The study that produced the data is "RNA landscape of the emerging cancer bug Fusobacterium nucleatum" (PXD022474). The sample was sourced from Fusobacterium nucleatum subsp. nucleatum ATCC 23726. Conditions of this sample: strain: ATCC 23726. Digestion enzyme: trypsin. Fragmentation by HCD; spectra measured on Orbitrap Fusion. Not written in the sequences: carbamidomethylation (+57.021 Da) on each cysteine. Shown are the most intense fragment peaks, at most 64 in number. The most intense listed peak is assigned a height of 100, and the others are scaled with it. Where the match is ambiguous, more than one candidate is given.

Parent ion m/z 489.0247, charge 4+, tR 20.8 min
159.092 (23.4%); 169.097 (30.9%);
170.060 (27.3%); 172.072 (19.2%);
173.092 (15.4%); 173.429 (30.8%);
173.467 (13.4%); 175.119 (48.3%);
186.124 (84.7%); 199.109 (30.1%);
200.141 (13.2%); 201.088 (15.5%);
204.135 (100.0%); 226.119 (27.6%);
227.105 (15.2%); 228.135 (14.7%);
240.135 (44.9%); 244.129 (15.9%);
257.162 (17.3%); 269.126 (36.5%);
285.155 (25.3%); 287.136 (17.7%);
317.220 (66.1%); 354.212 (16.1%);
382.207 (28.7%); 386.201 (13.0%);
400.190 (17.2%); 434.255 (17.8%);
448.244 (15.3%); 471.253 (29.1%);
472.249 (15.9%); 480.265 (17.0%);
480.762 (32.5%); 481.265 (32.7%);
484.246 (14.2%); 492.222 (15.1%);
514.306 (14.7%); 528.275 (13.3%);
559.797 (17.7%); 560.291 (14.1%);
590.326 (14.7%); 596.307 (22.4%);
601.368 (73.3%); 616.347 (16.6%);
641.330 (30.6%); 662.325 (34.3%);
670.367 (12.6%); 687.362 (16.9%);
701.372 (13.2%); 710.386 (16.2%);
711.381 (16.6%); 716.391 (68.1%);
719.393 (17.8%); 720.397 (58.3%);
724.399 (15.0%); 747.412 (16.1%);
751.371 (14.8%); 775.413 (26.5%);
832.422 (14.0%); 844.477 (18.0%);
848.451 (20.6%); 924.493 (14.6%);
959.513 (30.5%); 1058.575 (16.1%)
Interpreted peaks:
mz,ion
204.135,y2
317.220,y3
601.368,y6
716.391,y7
844.477,y8
959.513,y9
480.265,y9^2+
1058.575,y10
448.244,y13^3+
720.397,y14^2+
186.124,b2
257.162,b3
386.201,b4
514.306,b5
471.253,y9-H2O^2+
711.381,y14-H2O^2+
169.097,b2-NH3
240.135,b3-NH3
172.072,int(GN)
173.092,int(AE-CO)
200.141,int(KA)
201.088,int(AE)
228.135,int(NI)
244.129,int(DK)
269.126,int(PGN)
285.155,int(GNI)
382.207,int(PGNI)
596.307,int(PGNIVD)
Candidate: GKAEKPGNIVDKN(deam)GNILGK [99%]
Monoisotopic mass: 1952.0691 Da
Error: +0.3 ppm
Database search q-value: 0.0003
Protein's organism: Fusobacterium nucleatum
Order not fixed by the main ion series: G1-K2, G7-I9, G14-I16, G18-K19